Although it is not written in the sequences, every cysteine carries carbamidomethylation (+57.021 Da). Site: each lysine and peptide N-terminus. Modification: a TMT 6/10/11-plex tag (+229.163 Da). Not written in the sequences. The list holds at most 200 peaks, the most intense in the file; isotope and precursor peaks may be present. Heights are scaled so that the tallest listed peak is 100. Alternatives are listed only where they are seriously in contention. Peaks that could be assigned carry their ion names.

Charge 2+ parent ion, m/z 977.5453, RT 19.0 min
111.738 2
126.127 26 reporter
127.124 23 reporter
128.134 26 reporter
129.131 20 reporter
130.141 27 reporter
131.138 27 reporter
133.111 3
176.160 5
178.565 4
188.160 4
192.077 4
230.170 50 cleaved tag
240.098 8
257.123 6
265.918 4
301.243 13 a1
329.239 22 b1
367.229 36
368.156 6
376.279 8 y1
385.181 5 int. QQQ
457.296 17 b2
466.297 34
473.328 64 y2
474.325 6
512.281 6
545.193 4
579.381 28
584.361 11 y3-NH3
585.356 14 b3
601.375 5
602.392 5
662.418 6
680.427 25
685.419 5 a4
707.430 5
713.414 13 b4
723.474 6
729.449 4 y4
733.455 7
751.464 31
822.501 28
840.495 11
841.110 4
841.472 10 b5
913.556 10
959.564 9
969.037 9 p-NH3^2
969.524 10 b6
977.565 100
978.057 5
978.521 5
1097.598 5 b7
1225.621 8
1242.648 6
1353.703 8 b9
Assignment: VQQQQQQQQQPK [near certain]
Mods: only the fixed ones; Formula: C77[13C]8H142N24[15N]2O26; Calculated mass: 1953.0798 Da; Cleavages seen: 11 of 11; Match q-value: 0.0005; Source protein: Zinc finger homeobox protein 3 (Zfhx3, Q61329); Residues the ladder does not order: none

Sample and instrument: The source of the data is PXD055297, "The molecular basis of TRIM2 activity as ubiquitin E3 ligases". The study's record names Homo sapiens and Mus musculus. Enzymatic digestion was performed using trypsin. Spectra were acquired by HCD fragmentation.